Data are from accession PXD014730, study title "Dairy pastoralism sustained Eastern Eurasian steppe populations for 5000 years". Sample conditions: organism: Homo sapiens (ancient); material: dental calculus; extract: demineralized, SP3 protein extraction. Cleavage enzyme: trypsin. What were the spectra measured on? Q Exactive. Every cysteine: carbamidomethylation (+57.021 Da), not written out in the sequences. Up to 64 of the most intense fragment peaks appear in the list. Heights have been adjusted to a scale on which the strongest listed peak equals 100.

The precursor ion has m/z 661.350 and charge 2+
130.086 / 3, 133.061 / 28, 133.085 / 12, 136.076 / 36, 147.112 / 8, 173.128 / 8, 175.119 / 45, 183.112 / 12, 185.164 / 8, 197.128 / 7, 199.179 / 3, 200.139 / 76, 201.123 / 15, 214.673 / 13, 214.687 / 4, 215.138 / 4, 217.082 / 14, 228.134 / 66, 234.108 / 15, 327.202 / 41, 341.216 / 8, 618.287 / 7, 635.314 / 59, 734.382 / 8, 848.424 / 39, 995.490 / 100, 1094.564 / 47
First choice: NLVFNVPSFER
ID confidence: 99%
Mods: none | Formula: C61H92N16O17 | Calculated monoisotopic mass: 1320.6826 Da | Matched intensity: 72% | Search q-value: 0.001 | Neutral mass: 1320.685 Da
Annotated peaks: 175.119: y1; 197.128: VP internal; 200.139: a2; 228.134: b2; 327.202: b3; 618.287: y5-NH3; 635.314: y5; 734.382: y6; 848.424: y7; 995.490: y8; 1094.564: y9